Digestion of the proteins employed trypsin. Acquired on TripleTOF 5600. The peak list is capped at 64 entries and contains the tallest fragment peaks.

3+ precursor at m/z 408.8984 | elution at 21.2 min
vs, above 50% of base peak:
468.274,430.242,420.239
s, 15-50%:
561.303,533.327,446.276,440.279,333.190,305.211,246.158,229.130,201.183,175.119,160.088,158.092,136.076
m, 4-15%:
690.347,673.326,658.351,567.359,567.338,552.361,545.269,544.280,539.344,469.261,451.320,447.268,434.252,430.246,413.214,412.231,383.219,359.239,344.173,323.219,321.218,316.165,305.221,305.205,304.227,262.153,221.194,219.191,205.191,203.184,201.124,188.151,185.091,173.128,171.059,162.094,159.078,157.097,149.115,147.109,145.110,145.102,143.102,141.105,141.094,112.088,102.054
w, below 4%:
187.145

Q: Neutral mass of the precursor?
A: In daltons, 1223.673, from (m/z − 1.00728) × 3.

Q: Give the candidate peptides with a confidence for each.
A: [+304.2054]-YVLDPSAR (firm, 99%)

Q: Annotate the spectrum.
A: 175.119 = y1; 246.158 = y2; 333.190 = y3; 430.242 = y4; 545.269 = y5; 658.351 = y6; 468.274 = b1; 567.338 = b2; 158.092 = y1-17; 229.130 = y2-17; 316.165 = y3-17; 412.231 = y4-18; 413.214 = y4-17; 440.279 = a1; 539.344 = a2; 157.097 = internal PS-28; 159.078 = internal SA; 185.091 = internal PS; 112.088 = imm. R-17; 136.076 = imm. Y; 305.211 = tag ion

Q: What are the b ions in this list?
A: b1 and b2.

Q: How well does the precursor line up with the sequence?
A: The m/z calculates to 408.9012, so the error is -6.8 ppm.

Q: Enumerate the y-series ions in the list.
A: y1, y2, y3, y4, y5 and y6.

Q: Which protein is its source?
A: Valine--tRNA ligase (Vars1, Q9Z1Q9), residues 174 to 181.